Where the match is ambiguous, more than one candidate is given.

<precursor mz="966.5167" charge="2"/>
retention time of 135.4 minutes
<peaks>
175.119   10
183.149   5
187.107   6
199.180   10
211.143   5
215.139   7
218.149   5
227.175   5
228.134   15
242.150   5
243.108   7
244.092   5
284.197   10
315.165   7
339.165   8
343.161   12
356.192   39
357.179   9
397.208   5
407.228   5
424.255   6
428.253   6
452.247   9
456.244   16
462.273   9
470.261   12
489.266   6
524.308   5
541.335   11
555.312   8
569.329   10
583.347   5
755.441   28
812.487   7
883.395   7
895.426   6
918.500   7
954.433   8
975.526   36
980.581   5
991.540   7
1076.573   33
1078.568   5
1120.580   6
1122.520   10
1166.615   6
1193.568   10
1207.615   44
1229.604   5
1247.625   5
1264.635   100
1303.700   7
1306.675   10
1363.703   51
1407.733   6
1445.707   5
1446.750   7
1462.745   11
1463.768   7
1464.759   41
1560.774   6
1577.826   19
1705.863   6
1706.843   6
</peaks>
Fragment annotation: 175.119 [y1], 199.180 [a2], 227.175 [b2], 242.150 [int LGA], 244.092 [int GAD], 284.197 [b3], 343.161 [int GADV], 357.179 [int LGAD], 397.208 [int PEVA], 452.247 [b5-H2O], 470.261 [b5], 541.335 [a6], 569.329 [b6], 755.441 [y7], 918.500 [y8], 975.526 [y9], 1076.573 [y10], 1207.615 [y11], 1264.635 [y12], 1363.703 [y13], 1560.774 [y15-NH3], 1705.863 [y17]
Putative peptide: LLGADVVGMTGYPEVALAR, confident
Modified residues: none
Theoretical neutral mass: 1931.0186 Da
Mass error: +0.1 ppm
Backbone bonds with an ion: 11 of 18
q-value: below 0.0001
Species: Aquifex aeolicus
Precursor neutral mass: 1931.019 Da
Residues the ladder does not order: A4-D5, P13-A18

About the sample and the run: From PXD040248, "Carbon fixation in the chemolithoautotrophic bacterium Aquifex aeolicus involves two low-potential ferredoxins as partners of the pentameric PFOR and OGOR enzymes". This one is from Aquifex aeolicus. Digested with trypsin. Instrument and fragmentation method: Q Exactive, HCD.